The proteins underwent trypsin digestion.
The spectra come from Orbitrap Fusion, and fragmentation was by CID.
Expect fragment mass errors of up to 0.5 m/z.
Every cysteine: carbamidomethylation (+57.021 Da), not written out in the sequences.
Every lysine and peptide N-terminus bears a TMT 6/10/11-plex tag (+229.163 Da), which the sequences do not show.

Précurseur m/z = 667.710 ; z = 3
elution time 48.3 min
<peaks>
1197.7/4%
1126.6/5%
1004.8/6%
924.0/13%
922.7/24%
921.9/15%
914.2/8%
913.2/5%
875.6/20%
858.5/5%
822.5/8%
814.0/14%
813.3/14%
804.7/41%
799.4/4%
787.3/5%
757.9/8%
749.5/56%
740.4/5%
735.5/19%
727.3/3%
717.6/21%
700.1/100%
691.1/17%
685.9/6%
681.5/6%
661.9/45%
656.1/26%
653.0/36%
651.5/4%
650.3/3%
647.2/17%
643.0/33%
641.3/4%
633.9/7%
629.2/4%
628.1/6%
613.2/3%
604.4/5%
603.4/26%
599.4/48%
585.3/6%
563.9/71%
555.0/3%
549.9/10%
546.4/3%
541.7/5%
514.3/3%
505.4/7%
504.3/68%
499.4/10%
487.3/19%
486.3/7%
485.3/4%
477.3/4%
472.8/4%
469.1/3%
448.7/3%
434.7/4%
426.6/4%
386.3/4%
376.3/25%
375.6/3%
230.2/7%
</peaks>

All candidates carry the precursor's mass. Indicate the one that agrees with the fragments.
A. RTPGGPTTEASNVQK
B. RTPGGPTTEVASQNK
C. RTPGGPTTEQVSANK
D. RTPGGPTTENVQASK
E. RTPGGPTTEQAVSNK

Result: A, RTPGGPTTEASNVQK.

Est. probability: 0.99
Annotated peaks: 700.1 -> b(12)^2; 563.9 -> b(9)^2; 504.3 -> y(2); 749.5 -> b(13)^2; 599.4 -> b(10)^2; 661.9 -> p-18^3; 804.7 -> y(5); 643.0 -> b(11)^2; 603.4 -> y(3); 376.3 -> y(1); 717.6 -> y(4); 875.6 -> y(6); 487.3 -> b(2); 691.1 -> b(12)-18^2; 813.3 -> b(14)^2; 499.4 -> b(8)^2; 757.9 -> y(13)^2; 505.4 -> y(2) 13C; 1004.8 -> y(7); 604.4 -> y(3) 13C; 1126.6 -> b(9); 641.3 -> b(4); 1197.7 -> b(10); 386.3 -> b(1); 448.7 -> b(7)^2